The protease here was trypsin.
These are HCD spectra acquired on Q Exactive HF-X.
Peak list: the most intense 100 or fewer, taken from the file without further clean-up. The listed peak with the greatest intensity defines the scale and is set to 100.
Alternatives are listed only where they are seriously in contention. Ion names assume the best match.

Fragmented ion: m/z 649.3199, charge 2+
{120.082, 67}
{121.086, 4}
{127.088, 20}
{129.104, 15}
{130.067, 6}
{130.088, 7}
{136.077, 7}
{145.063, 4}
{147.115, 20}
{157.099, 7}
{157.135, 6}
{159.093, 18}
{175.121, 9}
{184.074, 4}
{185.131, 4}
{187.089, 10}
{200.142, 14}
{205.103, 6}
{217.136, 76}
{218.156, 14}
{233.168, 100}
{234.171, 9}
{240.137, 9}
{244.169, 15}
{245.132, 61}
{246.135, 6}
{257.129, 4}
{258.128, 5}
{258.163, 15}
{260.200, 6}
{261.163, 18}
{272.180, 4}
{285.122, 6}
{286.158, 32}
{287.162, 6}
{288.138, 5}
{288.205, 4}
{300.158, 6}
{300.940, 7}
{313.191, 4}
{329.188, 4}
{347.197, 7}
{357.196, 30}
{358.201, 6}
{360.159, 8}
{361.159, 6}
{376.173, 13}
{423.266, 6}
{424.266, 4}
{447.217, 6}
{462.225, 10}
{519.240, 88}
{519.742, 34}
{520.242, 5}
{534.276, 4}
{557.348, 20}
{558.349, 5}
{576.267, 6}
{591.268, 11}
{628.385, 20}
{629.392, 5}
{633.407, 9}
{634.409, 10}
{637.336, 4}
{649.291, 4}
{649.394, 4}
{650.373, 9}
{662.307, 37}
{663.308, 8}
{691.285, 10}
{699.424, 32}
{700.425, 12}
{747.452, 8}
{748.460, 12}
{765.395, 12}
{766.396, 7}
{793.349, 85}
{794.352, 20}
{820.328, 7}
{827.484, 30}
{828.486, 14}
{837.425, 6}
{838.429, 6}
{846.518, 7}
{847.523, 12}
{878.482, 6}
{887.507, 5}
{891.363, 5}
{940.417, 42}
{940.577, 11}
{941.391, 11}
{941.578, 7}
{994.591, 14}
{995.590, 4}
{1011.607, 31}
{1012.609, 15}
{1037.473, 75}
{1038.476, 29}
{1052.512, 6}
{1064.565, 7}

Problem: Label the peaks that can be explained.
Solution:
m/z 147.115: y1 +K
m/z 347.197: y3 +EA
m/z 462.225: y4 +D
m/z 591.268: y5 +E
m/z 662.307: y6 +A
m/z 793.349: y7 +M
m/z 940.417: y8 +F
m/z 1037.473: y9 +P
m/z 519.240: y9++
m/z 261.163: b2 +FI
m/z 129.104: y1-H2O
m/z 130.088: y1-NH3
m/z 200.142: y2-H2O
m/z 329.188: y3-H2O
m/z 233.168: a2
m/z 217.136: internal-PF-CO
m/z 245.132: internal-PF
m/z 376.173: internal-PFM
m/z 691.285: internal-PFMAED
m/z 120.082: immonium F
m/z 121.086: immonium F isotope
m/z 234.171: a2 isotope
m/z 246.135: internal-PF isotope
m/z 519.742: y9++ isotope
m/z 520.242: y9++ 2nd isotope
m/z 663.308: y6 isotope
m/z 794.352: y7 isotope
m/z 1038.476: y9 isotope

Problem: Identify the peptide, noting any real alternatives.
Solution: FIPFMAEDEAK
Confidence: 99%
Likely also present: GSGTFVNPLYLK/2 at m/z 648.36, with b2 145.063, y2 260.200, y3 423.266, y5 633.407, y6 747.452, y7 846.518